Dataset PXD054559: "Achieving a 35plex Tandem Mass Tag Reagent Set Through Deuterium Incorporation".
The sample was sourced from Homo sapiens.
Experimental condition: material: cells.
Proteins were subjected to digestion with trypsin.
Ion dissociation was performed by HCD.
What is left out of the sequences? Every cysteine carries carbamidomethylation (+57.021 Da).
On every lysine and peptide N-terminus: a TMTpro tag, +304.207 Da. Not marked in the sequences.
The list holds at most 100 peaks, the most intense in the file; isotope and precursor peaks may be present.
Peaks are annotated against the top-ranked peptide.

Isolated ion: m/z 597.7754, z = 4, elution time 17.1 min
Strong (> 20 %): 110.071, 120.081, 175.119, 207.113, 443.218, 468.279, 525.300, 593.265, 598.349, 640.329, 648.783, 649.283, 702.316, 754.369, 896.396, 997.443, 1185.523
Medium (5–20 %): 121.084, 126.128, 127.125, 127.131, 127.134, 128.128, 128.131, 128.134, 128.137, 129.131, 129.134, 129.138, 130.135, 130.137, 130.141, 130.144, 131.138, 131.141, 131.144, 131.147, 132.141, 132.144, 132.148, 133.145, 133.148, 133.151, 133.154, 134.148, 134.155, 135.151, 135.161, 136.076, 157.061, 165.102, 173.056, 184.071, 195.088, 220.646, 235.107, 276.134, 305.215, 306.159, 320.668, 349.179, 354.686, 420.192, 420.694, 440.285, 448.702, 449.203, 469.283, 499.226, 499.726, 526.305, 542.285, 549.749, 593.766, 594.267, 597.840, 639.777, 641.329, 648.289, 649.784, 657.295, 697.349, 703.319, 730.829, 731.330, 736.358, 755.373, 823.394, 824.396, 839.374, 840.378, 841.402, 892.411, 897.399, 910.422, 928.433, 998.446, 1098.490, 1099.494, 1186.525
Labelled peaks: 175.119 y1, 306.159 y2, 443.218 y3, 542.285 y4, 702.316 y5, 839.374 y6, 420.192 y6(2+), 896.396 y7, 448.702 y7(2+), 997.443 y8, 499.226 y8(2+), 1098.490 y9, 549.749 y9(2+), 1185.523 y10, 593.265 y10(2+), 657.295 y11(2+), 730.829 y12(2+), 468.279 b1, 525.300 b2, 640.329 b3, 697.349 b4, 754.369 b5, 841.402 b6, 928.433 b7, 648.289 y11-H2O(2+), 648.783 y11-NH3(2+), 736.358 b5-H2O, 823.394 b6-H2O, 910.422 b7-H2O, 440.285 a1, 173.056 GD internal, 195.088 GH internal, 207.113 SF-CO internal, 235.107 SF internal, 276.134 FQ internal, 110.071 imm H, 120.081 imm F, 136.076 imm Y, 305.215 intact tag, 126.128 tag reporter, 127.125 tag reporter, 127.131 tag reporter, 127.134 tag reporter, 128.128 tag reporter, 128.131 tag reporter, 128.134 tag reporter, 128.137 tag reporter, 129.131 tag reporter, 129.134 tag reporter, 129.138 tag reporter, 130.135 tag reporter, 130.137 tag reporter, 130.141 tag reporter, 130.144 tag reporter, 131.138 tag reporter, 131.141 tag reporter, 131.144 tag reporter, 131.147 tag reporter, 132.141 tag reporter, 132.144 tag reporter, 132.148 tag reporter, 133.145 tag reporter, 133.148 tag reporter, 133.151 tag reporter, 133.154 tag reporter, 134.148 tag reporter, 134.155 tag reporter, 135.151 tag reporter, 135.161 tag reporter, 121.084 imm F 13C, 420.694 y6(2+) 13C, 449.203 y7(2+) 13C, 469.283 b1 13C, 499.726 y8(2+) 13C, 526.305 b2 13C, 593.766 y10(2+) 13C, 594.267 y10(2+) 13C2, 641.329 b3 13C, 649.283 y11-NH3(2+) 13C, 649.784 y11-NH3(2+) 13C2, 703.319 y5 13C, 731.330 y12(2+) 13C, 755.373 b5 13C, 824.396 b6-H2O 13C, 840.378 y6 13C, 897.399 y7 13C, 998.446 y8 13C, 1099.494 y9 13C, 1186.525 y10 13C
Match: YGDGGSSFQSTTGHCVHMR (prob. 0.99)
Source protein: Heterogeneous nuclear ribonucleoprotein H2 (HNRNPH2, P55795); Location: 276-294; Taxon: Homo sapiens; Precursor neutral mass: 2387.072 Da